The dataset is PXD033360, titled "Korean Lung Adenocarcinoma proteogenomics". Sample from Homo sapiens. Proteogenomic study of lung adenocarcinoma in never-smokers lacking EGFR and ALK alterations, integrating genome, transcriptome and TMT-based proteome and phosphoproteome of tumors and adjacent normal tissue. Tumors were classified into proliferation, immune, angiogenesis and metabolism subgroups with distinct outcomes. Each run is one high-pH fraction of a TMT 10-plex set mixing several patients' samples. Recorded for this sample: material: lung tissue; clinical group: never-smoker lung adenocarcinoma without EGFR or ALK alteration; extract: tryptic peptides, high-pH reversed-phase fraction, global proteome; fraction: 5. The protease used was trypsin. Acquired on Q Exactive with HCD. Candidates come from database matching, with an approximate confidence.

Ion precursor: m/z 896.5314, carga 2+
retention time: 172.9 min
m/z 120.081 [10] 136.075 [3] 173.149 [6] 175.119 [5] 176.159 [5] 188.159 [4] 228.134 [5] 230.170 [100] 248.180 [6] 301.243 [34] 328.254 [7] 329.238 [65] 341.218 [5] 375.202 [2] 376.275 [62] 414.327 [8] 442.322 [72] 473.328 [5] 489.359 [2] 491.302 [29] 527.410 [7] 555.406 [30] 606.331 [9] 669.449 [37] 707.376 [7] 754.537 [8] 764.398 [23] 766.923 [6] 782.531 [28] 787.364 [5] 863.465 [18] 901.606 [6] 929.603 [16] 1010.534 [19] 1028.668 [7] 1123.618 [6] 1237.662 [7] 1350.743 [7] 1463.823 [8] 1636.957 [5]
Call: (+229.16)-VLINLFVGTDDK(+229.16)
Est. probability: 0.99
Not ruled out: none
Mass error: -3.6 ppm
Share of listed intensity explained: 91%
Bond coverage: 11 of 11
From protein: Neprilysin (MME, P08473)
Protein's organism: Homo sapiens
Measured neutral mass: 1791.048 Da
Peak assignments: immonium F = 120.081 | internal IN = 228.134 | cleaved tag = 230.170 | a1 = 301.243 | b1 = 329.238 | internal LIN = 341.218 | internal NLF = 375.202 | y1 = 376.275 | a2 = 414.327 | b2 = 442.322 | y2 = 491.302 | a3 = 527.410 | b3 = 555.406 | y3 = 606.331 | b4 = 669.449 | y4 = 707.376 | a5 = 754.537 | y5 = 764.398 | b5 = 782.531 | y6 = 863.465 | a6 = 901.606 | b6 = 929.603 | y7 = 1010.534 | b7 = 1028.668 | y8 = 1123.618 | y9 = 1237.662 | y10 = 1350.743 | y11 = 1463.823